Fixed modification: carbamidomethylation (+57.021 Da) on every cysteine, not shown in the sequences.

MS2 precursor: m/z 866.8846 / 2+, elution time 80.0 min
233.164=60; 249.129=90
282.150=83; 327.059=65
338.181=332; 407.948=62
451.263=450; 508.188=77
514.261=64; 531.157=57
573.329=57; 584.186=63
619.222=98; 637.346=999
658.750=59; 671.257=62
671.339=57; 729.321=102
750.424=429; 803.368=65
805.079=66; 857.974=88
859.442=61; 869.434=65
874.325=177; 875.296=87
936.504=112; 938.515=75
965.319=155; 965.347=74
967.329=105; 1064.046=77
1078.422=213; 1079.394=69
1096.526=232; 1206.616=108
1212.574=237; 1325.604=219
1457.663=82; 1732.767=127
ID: EFMNDCWLWLYR (confidence 99%)
Mods: only the fixed ones
Molecular formula: C81H109N19O20S2
Matched intensity: 54%
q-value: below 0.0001
From protein: Glucosamine-6-phosphate deaminase (SAMN05444388_105128, A0A1M5NVX4)
Species: Flavobacterium johnsoniae
Neutral mass: 1731.755 Da
Peak annotations: y4 at 637.346, y3 at 451.263, y5 at 750.424, y2 at 338.181, y7 at 1096.526, y9 at 1325.604, b7-H2O at 965.319, y6 at 936.504, b5-H2O at 619.222, b8-NH3 at 1079.394

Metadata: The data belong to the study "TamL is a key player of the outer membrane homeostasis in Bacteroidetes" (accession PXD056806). This one is from Flavobacterium johnsoniae. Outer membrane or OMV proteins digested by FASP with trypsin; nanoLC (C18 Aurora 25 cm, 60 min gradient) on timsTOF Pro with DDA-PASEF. The peptides come from proteins digested with trypsin. Mass spectrometer used: timsTOF Pro.